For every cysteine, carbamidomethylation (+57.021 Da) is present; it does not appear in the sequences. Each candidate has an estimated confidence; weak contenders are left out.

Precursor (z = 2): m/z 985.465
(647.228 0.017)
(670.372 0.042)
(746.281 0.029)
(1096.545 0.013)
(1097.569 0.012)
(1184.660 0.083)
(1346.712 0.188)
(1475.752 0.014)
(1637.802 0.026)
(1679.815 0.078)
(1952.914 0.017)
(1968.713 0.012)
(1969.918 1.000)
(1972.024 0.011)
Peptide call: SDDAEEVKPAEEPPTVEK 60% / something else 40%
Neutral mass: 1968.915 Da
Peaks accounted for:
- b6, 647.228
- y6, 670.372
- b7, 746.281
- y10, 1096.545
- precursor, 1969.918

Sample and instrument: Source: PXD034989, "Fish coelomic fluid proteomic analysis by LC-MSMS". For digestion, trypsin was used. The experiment used timsTOF Pro as its mass spectrometer.